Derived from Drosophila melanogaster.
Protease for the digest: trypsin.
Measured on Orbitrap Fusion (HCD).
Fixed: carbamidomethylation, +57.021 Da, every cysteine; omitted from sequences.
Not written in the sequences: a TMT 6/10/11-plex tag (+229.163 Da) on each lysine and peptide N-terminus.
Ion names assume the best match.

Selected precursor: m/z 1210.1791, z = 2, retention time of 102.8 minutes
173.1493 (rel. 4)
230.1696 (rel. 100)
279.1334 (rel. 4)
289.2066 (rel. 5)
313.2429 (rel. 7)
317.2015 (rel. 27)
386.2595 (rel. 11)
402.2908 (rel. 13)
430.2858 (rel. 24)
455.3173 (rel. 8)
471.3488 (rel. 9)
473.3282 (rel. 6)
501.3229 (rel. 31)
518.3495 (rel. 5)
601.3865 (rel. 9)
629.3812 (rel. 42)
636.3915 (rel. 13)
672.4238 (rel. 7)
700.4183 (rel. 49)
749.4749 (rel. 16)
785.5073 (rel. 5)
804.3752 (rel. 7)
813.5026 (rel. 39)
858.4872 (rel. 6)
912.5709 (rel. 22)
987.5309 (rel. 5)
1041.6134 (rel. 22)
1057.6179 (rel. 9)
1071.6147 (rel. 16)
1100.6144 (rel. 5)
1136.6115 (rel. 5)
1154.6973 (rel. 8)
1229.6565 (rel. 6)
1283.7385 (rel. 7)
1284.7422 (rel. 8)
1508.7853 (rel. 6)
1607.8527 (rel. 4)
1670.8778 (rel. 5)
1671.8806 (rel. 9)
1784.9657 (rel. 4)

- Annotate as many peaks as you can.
  y2 +PY (279.1334); y3 +K (636.3915); y4 +L (749.4749); y8 (1136.6115); b1 +S (317.2015); b2 +I (430.2858); b3 +A (501.3229); b4 +Q (629.3812); b5 +A (700.4183); b6 +L (813.5026); b7 +V (912.5709); b8 +E (1041.6134); b9 +L (1154.6973); b10 +E (1283.7385); b14 (1670.8778); a1 (289.2066); a2 (402.2908); a3 (473.3282); a4 (601.3865); a5 (672.4238); a6 (785.5073); internal-KP (455.3173); internal-LK (471.3488); intact tag (230.1696); b10 13C (1284.7422); b14 13C (1671.8806)

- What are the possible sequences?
  SIAQALVELEANSDLKPY
Assignment confidence: 99%
Alternatives: n/a

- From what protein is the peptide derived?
  Small ribosomal subunit protein eS7 (RpS7, Q9VA91), residues 21 to 38; number of other genes with the same peptide: 1.

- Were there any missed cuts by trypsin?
  Zero.